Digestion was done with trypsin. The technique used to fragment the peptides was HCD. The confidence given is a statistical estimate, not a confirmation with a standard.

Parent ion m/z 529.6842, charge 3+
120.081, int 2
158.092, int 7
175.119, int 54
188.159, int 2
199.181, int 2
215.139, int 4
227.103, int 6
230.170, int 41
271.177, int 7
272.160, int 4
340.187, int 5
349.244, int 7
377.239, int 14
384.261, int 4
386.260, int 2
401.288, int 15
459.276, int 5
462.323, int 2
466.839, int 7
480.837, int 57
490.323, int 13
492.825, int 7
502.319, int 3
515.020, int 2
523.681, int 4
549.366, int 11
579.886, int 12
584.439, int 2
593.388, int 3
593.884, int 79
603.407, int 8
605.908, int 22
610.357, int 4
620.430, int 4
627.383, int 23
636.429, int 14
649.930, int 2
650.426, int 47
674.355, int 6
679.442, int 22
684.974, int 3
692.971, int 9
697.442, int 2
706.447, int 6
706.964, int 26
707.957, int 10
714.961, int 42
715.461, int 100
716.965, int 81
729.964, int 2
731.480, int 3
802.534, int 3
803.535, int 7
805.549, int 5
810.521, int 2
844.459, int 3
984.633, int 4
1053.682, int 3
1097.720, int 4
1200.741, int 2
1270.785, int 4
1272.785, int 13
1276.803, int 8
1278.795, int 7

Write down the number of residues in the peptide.
The peptide has 9 residues.

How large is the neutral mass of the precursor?
Multiplying (m/z − 1.00728) by 3 gives a neutral mass of 1586.031 Da.

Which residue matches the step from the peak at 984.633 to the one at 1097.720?
For a gap of 113.087, the match is leucine or isoleucine (L/I), with residue mass 113.084.

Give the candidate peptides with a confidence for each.
[TMT6plex]-FLLK[TMT6plex]PELLR (prob. 99%)

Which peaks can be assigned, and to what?
120.08 [imm(F)], 158.09 [y1-17], 175.12 [y1], 227.10 [internal PE], 230.17 [whole tag], 271.18 [y2-17], 340.19 [internal PEL], 349.24 [a1], 377.24 [b1], 384.26 [y3-17], 401.29 [y3], 462.32 [a2], 480.84 [b4(2+)], 490.32 [b2], 492.83 [y6(2+)], 523.68 [precursor-18(3+)], 549.37 [y7(2+)], 593.88 [b6(2+)], 603.41 [b3], 605.91 [y8(2+)], 610.36 [y5-17], 627.38 [y5], 650.43 [b7(2+)], 697.44 [internal LK[TMT6plex]PE], 706.96 [b8(2+)], 984.63 [y6], 1097.72 [y7]

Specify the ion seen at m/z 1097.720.
That peak, m/z 1097.720, is y7: the last 7 residues (LKPELLR), charge 1+.